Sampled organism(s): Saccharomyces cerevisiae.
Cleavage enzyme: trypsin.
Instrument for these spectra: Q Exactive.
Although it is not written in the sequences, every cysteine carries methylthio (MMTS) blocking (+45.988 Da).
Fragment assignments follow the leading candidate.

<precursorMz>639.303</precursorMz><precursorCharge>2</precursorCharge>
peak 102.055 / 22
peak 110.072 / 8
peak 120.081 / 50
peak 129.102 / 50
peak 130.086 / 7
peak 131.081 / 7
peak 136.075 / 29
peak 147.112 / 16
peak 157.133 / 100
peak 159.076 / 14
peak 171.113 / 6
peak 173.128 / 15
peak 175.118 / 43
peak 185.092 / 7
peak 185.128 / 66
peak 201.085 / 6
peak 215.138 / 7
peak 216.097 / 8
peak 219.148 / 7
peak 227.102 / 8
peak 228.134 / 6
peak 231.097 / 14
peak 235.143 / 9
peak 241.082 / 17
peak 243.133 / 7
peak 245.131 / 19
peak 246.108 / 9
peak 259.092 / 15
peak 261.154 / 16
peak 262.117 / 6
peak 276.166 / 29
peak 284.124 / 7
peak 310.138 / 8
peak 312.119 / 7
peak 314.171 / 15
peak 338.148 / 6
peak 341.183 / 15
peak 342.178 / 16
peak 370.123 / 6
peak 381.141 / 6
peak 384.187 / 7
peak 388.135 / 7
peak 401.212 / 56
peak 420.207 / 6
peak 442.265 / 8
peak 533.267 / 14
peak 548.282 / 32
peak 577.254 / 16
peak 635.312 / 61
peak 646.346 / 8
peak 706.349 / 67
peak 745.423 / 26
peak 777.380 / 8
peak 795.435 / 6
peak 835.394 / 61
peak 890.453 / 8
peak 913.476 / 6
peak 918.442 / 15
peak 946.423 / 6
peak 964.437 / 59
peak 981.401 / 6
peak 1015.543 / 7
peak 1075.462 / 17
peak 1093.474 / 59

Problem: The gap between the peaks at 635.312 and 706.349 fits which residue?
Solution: That is a gap of 71.037, so it matches alanine (A) (residue mass 71.037).

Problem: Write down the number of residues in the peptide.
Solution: The peptide is 11 residues long.

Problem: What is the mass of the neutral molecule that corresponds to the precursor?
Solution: 1276.591 Da, where the mass equals 2 times (m/z − 1.00728).

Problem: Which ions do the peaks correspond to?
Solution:
175.118 y1 +R
401.212 y3 +PE
548.282 y4 +F
635.312 y5 +S
706.349 y6 +A
835.394 y7 +E
964.437 y8 +E
1093.474 y9 +E
185.128 b2 +AL
314.171 b3 +E
384.187 y3-NH3
946.423 y8-H2O
1075.462 y9-H2O
157.133 a2
131.081 int. AS-CO
159.076 int. AS
201.085 int. EA
215.138 int. LE-CO
227.102 int. PE
231.097 int. EE-CO
241.082 int. EE-H2O
243.133 int. LE
259.092 int. EE
370.123 int. EEE-H2O
388.135 int. EEE
102.055 Imm-E
120.081 Imm-F

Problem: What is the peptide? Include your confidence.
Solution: ALEEEASFPER
Estimated confidence: 0.99

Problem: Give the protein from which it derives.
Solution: THO complex subunit HPR1 (HPR1, P17629), residues 652 to 662.

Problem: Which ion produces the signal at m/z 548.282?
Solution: m/z 548.282 is labelled y4, which refers to the last 4 residues (FPER), charge 1+.